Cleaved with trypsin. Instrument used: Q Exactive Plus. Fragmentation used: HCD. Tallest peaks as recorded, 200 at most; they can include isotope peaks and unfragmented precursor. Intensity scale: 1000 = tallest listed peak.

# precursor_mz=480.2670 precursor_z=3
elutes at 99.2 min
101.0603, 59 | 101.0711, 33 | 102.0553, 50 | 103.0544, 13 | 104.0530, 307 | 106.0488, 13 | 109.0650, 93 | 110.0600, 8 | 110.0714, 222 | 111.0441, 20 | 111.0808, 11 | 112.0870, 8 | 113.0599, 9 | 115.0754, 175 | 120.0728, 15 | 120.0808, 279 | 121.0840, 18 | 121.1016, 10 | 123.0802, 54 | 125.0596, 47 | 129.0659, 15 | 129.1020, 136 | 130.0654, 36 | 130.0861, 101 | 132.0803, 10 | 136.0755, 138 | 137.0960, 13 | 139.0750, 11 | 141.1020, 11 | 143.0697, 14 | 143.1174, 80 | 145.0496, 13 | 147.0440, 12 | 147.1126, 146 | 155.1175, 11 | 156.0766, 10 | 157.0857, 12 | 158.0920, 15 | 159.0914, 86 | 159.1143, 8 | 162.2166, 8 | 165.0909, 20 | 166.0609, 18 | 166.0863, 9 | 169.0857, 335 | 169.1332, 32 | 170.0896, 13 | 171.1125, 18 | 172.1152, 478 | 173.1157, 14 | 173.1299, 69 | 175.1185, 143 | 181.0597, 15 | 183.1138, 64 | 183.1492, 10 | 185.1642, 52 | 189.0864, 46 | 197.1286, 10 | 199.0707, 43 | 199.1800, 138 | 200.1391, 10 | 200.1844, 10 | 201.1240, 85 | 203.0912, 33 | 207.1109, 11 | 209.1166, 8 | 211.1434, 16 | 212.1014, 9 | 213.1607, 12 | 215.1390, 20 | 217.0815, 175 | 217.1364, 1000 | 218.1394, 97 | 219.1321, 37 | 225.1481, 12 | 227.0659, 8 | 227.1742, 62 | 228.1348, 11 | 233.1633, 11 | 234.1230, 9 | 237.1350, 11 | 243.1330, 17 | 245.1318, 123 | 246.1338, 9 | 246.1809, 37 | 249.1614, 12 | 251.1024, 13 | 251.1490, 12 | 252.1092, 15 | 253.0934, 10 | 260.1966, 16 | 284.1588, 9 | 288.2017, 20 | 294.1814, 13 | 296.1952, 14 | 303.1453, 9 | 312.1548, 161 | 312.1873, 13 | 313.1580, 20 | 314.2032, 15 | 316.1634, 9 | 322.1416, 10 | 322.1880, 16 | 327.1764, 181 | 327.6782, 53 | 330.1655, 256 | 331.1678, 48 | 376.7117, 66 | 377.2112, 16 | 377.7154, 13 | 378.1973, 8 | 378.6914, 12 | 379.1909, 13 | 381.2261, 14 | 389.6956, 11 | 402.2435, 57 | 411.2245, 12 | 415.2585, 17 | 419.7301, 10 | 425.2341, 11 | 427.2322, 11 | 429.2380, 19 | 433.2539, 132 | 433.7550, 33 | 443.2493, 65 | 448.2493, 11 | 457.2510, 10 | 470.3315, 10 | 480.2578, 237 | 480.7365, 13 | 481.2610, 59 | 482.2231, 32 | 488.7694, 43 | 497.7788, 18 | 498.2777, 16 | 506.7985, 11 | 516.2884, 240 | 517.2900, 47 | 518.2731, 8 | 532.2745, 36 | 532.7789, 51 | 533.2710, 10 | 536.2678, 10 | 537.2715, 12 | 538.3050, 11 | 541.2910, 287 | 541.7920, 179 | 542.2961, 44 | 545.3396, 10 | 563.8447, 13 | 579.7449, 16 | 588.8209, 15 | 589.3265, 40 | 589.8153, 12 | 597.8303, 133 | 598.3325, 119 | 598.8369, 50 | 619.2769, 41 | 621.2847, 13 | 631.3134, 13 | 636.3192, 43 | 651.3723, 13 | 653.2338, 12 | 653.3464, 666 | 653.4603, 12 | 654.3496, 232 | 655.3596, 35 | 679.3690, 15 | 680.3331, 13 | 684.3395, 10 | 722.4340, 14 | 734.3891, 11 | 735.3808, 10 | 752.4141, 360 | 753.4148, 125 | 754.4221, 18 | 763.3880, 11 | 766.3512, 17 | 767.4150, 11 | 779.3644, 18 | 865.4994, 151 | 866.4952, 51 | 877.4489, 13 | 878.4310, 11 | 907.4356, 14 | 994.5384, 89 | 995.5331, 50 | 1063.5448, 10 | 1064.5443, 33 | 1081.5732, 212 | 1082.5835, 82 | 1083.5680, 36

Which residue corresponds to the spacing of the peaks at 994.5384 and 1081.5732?
Spacing 87.0348 -> serine (S), residue mass 87.0320.

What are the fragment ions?
175.1185 -> y1; 288.2017 -> y2; 402.2435 -> y3; 516.2884 -> y4; 653.3464 -> y5; 327.1764 -> y5++; 752.4141 -> y6; 376.7117 -> y6++; 865.4994 -> y7; 433.2539 -> y7++; 994.5384 -> y8; 497.7788 -> y8++; 1081.5732 -> y9; 541.2910 -> y9++; 597.8303 -> y10++; 245.1318 -> b2; 158.0920 -> y1-NH3; 498.2777 -> y4-H2O; 636.3192 -> y5-NH3; 735.3808 -> y6-NH3; 488.7694 -> y8-H2O++; 1064.5443 -> y9-NH3; 532.7789 -> y9-NH3++; 588.8209 -> y10-H2O++; 427.2322 -> b4-H2O; 217.1364 -> a2; 173.1299 -> int(IS-CO); 183.1138 -> int(IS-H2O); 185.1642 -> int(LV-CO); 189.0864 -> int(SE-CO); 199.0707 -> int(SE-H2O); 199.1800 -> int(II-CO); 200.1391 -> int(NL-CO); 201.1240 -> int(IS); 213.1607 -> int(LV); 215.1390 -> int(EL-CO); 217.0815 -> int(SE); 227.1742 -> int(II); 228.1348 -> int(NL); 237.1350 -> int(VH); 243.1330 -> int(EL); 252.1092 -> int(HN); 312.1548 -> int(ISE-H2O); 330.1655 -> int(ISE); 443.2493 -> int(IISE); 102.0553 -> Imm-E; 104.0530 -> Imm-M; 110.0714 -> Imm-H; 112.0870 -> Imm-R-NH3; 200.1844 -> int(II-CO) isotope; 218.1394 -> a2 isotope; 246.1338 -> b2 isotope; 313.1580 -> int(ISE-H2O) isotope; 327.6782 -> y5++ isotope; 331.1678 -> int(ISE) isotope; 377.2112 -> y6++ isotope; 377.7154 -> y6++ 2nd isotope; 433.7550 -> y7++ isotope; 517.2900 -> y4 isotope; 541.7920 -> y9++ isotope; 542.2961 -> y9++ 2nd isotope; 598.3325 -> y10++ isotope; 598.8369 -> y10++ 2nd isotope; 654.3496 -> y5 isotope; 753.4148 -> y6 isotope; 754.4221 -> y6 2nd isotope; 866.4952 -> y7 isotope; 995.5331 -> y8 isotope; 1082.5835 -> y9 isotope

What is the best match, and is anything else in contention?
1. MIISELVHNNLR (99%)

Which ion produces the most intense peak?
The signal at m/z 217.1364 is annotated a2: the first 2 residues (MI), charge 1+, minus CO.

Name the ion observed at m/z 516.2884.
Assignment for m/z 516.2884: y4, i.e. the last 4 residues (NNLR), charge 1+.